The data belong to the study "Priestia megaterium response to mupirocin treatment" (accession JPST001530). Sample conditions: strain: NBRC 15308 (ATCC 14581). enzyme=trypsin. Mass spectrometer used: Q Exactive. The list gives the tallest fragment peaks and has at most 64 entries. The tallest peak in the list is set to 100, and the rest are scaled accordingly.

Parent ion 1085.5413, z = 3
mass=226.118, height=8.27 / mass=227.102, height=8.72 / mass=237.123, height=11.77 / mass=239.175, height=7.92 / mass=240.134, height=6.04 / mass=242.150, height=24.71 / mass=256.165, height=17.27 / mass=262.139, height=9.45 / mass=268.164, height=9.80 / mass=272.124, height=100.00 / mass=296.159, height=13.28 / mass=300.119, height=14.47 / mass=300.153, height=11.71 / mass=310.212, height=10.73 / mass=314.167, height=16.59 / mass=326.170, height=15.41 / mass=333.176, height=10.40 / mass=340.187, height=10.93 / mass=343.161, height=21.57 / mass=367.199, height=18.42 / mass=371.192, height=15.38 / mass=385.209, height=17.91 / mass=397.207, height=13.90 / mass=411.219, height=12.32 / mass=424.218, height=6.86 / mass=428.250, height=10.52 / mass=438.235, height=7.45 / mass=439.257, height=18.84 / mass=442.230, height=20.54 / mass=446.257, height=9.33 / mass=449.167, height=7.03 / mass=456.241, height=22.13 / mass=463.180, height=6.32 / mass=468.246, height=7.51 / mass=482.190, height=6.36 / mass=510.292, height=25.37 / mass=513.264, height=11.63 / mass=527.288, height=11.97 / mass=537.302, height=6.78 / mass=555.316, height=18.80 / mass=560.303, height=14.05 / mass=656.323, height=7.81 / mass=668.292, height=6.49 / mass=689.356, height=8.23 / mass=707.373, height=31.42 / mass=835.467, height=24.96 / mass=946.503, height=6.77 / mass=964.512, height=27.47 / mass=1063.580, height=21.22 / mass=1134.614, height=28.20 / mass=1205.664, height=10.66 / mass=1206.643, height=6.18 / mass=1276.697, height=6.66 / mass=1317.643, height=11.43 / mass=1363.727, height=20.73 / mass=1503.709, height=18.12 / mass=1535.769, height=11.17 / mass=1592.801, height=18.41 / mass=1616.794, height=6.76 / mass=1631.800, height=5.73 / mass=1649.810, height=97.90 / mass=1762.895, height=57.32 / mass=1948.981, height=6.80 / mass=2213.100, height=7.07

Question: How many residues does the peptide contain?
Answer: It contains 33 residues.

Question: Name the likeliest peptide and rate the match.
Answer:
  AVAEALAEATDTYSVIGGGDSAAAVEKFNLADK, probability 0.99

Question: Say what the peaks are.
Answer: 272.124 is int(AEA), 1649.810 is y17, 1762.895 is y18, 707.373 is y6, 1134.614 is y10, 964.512 is y8, 835.467 is y7, 242.150 is b3, 1063.580 is y9, 1363.727 is y13, 442.230 is b5, 555.316 is b6, 1592.801 is y16, 385.209 is int(AEAL), 256.165 is int(ALA), 371.192 is b4, 560.303 is y5, 300.153 is int(VAE), 1535.769 is y15, 1205.664 is y11, 428.250 is y4-H2O, 333.176 is y3, 262.139 is y2, 446.257 is y4, 689.356 is y6-H2O, 2213.100 is y22, 424.218 is b5-H2O, 1948.981 is y20, 537.302 is b6-H2O, 946.503 is y8-H2O, 1276.697 is y12, 1631.800 is y17-H2O